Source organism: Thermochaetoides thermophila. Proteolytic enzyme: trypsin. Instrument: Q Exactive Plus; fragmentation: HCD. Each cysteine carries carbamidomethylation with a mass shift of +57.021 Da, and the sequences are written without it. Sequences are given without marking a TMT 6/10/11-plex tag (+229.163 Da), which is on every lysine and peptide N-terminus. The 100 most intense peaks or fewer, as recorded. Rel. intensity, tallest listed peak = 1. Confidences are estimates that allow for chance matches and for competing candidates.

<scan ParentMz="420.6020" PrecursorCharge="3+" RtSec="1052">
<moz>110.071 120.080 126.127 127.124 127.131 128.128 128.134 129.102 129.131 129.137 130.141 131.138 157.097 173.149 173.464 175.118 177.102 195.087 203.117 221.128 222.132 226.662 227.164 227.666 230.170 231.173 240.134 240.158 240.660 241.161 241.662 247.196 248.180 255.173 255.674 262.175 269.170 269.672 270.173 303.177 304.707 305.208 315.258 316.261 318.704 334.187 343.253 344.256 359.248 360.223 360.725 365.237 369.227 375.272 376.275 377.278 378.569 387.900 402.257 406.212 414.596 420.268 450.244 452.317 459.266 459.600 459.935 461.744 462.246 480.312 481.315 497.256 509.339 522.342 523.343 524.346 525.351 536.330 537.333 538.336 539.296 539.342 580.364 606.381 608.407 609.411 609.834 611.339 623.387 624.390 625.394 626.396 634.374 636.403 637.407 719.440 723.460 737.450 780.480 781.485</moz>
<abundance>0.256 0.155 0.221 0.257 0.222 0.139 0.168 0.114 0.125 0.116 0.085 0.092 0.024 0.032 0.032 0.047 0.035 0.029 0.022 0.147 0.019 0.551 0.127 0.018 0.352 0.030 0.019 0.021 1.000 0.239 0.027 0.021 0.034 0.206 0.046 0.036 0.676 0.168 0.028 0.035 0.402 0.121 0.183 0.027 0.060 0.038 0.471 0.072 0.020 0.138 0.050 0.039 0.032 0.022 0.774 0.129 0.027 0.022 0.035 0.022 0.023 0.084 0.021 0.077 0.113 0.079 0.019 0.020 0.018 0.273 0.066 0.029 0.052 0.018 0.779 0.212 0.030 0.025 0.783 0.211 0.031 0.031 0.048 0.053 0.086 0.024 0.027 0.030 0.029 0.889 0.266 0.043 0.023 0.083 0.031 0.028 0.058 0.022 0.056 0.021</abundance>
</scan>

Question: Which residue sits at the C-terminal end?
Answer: Lysine (K).

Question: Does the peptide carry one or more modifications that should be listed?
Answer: Negative.

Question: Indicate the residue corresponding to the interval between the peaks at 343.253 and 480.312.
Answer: They sit 137.059 apart, and that matches histidine (H) (residue mass 137.059).

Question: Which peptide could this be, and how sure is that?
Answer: {"LHGVTFK": 0.90}

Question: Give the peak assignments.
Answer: 110.071 Imm-H | 120.080 Imm-F | 126.127 reporter ion | 127.124 reporter ion | 127.131 reporter ion | 128.128 reporter ion | 128.134 reporter ion | 129.102 internal-GV-CO | 129.131 reporter ion | 129.137 reporter ion | 130.141 reporter ion | 131.138 reporter ion | 157.097 internal-GV | 195.087 internal-HG | 230.170 tag ion | 231.173 tag ion isotope | 240.660 b2^2+ | 241.161 b2^2+ isotope | 241.662 b2^2+ 2nd isotope | 262.175 y2^2+ | 269.170 b3^2+ | 269.672 b3^2+ isotope | 270.173 b3^2+ 2nd isotope | 315.258 a1 | 316.261 a1 isotope | 318.704 b4^2+ | 343.253 b1 | 344.256 b1 isotope | 359.248 y1-NH3 | 360.223 b5-H2O^2+ | 360.725 b5-H2O^2+ isotope | 369.227 b5^2+ | 376.275 y1 | 377.278 y1 isotope | 414.596 parent-H2O^3+ | 452.317 a2 | 480.312 b2 | 481.315 b2 isotope | 509.339 a3 | 523.343 y2 | 524.346 y2 isotope | 525.351 y2 2nd isotope | 537.333 b3 | 538.336 b3 isotope | 539.342 b3 2nd isotope | 606.381 y3-H2O | 608.407 a4 | 609.411 a4 isotope | 624.390 y3 | 625.394 y3 isotope | 626.396 y3 2nd isotope | 636.403 b4 | 637.407 b4 isotope | 719.440 b5-H2O | 723.460 y4 | 737.450 b5 | 780.480 y5 | 781.485 y5 isotope

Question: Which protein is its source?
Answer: Putative 60S ribosomal protein (CTHT_0059140, G0SD68, Chaetomium thermophilum), residues 28 to 34.

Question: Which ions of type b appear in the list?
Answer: b1, b2, b3, b4 and b5.

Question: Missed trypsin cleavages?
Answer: Count: 0.

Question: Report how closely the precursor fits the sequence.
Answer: From the calculated m/z, 420.6007, an error of +3.0 ppm follows.